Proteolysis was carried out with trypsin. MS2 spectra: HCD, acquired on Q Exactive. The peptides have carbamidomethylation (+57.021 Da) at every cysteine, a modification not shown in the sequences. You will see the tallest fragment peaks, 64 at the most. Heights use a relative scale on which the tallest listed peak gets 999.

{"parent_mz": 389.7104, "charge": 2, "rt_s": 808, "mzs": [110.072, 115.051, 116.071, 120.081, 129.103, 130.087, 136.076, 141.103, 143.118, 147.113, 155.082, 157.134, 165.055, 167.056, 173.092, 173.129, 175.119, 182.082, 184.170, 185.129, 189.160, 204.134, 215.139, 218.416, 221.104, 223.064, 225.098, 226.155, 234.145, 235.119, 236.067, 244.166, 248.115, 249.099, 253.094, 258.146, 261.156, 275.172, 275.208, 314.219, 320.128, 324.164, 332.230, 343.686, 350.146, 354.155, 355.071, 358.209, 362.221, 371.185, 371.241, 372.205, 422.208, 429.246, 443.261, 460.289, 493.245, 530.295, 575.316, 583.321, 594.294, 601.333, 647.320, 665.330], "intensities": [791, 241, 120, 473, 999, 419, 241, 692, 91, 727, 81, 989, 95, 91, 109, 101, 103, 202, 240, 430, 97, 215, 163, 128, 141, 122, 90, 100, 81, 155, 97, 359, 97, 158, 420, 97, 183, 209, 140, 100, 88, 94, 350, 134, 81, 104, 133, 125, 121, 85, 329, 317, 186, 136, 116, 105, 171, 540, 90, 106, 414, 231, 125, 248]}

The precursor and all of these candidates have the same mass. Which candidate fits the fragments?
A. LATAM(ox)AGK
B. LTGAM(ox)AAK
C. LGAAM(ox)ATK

A, sequence LATAM(ox)AGK. Matched b and y ions by option: 8 for A, 3 for B and 2 for C.

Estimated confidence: 99%
What each peak is: 129.103 y1-H2O; 157.134 a2; 147.113 y1; 530.295 y6-CH4SO; 185.129 b2; 130.087 y1-NH3; 594.294 y6; 665.330 y7; 601.333 y7-CH4SO; 204.134 y2; 275.172 y3; 422.208 y4; 493.245 y5; 429.246 y5-CH4SO; 358.209 y4-CH4SO; 647.320 y7-H2O; 258.146 y3-NH3; 324.164 y7-H2O²⁺; 320.128 int. TAM(ox)